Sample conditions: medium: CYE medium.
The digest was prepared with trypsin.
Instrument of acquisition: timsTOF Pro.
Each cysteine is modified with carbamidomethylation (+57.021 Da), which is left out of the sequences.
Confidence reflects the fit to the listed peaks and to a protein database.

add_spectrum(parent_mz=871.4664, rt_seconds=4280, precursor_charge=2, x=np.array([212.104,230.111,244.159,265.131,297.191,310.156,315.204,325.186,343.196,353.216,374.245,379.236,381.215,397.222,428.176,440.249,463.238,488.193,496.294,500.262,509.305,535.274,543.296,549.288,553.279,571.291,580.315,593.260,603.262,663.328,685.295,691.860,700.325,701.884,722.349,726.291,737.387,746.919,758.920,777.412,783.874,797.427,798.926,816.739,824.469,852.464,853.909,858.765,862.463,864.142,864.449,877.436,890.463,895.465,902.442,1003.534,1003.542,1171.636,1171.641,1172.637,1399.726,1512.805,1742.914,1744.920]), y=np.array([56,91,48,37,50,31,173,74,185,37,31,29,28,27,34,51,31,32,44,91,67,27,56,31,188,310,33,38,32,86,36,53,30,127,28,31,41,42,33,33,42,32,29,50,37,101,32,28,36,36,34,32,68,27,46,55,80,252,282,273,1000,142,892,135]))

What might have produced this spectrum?
AGTLPMPAININDSVTK 0.99

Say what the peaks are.
212.104 [b3-H2O], 230.111 [b3], 315.204 [a4], 325.186 [b4-H2O], 343.196 [b4], 440.249 [b5], 509.305 [int(PAINI)], 543.296 [a6], 549.288 [y5], 553.279 [b6-H2O], 571.291 [b6], 663.328 [y6], 691.860 [y13-NH3++], 798.926 [y15-NH3++], 824.469 [a9], 852.464 [b9], 862.463 [parent-H2O++], 890.463 [y8], 1003.542 [y9], 1171.636 [y11], 1172.637 [y11 iso1], 1399.726 [y13], 1512.805 [y14]